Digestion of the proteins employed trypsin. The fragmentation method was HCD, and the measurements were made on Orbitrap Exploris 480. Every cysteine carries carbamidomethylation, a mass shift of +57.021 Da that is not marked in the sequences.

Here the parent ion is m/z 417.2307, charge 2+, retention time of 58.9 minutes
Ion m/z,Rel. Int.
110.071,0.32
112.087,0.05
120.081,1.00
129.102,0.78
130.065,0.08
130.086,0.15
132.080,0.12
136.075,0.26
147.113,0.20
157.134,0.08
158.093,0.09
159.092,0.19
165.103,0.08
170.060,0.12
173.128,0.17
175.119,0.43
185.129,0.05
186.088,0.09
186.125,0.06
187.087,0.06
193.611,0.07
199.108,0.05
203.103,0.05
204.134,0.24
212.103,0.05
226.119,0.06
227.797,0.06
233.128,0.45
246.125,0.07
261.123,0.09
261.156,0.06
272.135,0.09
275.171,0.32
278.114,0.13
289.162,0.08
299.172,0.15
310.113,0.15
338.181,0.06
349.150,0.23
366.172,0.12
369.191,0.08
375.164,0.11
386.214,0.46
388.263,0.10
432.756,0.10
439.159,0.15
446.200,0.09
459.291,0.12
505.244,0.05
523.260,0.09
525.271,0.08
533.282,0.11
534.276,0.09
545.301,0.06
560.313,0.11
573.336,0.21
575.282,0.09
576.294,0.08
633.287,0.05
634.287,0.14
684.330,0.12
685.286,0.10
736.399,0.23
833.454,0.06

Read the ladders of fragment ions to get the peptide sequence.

The precursor m/z of 417.2307 at charge 2+ translates to a neutral mass of 832.447 Da.

y series from the C-terminal end, starting value H2O + H+ (19.018):
y1 147.113: +128.095 = K
y2 204.134: +57.021 = G
y3 275.171: +71.037 = A
y5 459.291: +184.120 = a gap that may be A + L/I (this step gives no order)
y6 573.336: +114.045 = N
y7 736.399: +163.063 = Y
Delta (MH+ - last y): 97.06 = P

b series (read from the N-terminus; start 1.007, a proton):
b2 261.123: +260.116 = a gap that may be L/I + M(+15.99), or P + Y (this step gives no order)
b3 375.164: +114.041 = N
b4 446.200: +71.036 = A

Joining the ladders at b 446.200 and y 275.171: 113.09 = L/I

Peptide matched to the spectrum: PYNALAGK, computed mass 832.444 Da. Note that the steps do not separate L from I.

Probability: 99%
Assigned peaks: 129.102: y1-H2O, 130.086: y1-NH3, 136.075: imm Y, 147.113: y1, 186.125: y2-H2O, 204.134: y2, 233.128: a2, 261.123: b2, 275.171: y3, 299.172: int(NAL), 349.150: int(YNA), 375.164: b3, 446.200: b4, 459.291: y5, 573.336: y6, 736.399: y7, 833.454: precursor